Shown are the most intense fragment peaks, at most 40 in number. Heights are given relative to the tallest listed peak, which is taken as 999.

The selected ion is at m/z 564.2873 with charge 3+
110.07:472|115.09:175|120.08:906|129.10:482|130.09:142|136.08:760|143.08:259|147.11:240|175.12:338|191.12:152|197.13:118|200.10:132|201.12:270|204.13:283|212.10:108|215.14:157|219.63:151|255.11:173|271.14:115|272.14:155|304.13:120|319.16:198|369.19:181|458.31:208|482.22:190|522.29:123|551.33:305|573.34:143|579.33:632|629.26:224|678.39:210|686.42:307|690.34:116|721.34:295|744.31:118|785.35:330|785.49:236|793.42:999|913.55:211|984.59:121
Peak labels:
- y1 +K, 147.11
- y2 +G, 204.13
- y3 +D, 319.16
- y4 +Y, 482.22
- y5 +M(+15.99), 629.26
- y7 +GV, 785.35
- b2 +DR, 272.14
- b3 +P, 369.19
- b5 +PL, 579.33
- b6 +V, 678.39
- b7 +D, 793.42
- y1-18, 129.10
- y1-17, 130.09
- b2-17, 255.11
- a5, 551.33
- internal-GVM(+15.99), 304.13
- internal-PPLVD, 522.29
- immonium Y, 136.08
First choice: DRPPLVDIGVM(+15.99)YDGK
Probability: 99%
Modifications: oxidation on M11; Elemental formula: C74H119N19O24S; Calculated mass: 1689.8396 Da; Backbone bonds with an ion: 11 of 14; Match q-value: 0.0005; Species: Spodoptera frugiperda; Observed mass: 1689.840 Da

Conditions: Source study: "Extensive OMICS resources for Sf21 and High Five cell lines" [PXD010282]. Species in the dataset: Spodoptera frugiperda and Trichoplusia ni. Sample conditions: strain: Sf21; material: cells; extract: tryptic peptides, high pH reversed-phase prefractionated; method: MaxQuant Andromeda peak list, HCD FTMS. Protease for the digest: trypsin. Peaks come from MaxQuant's processed lists, in which most multiply charged fragments are given as 1+.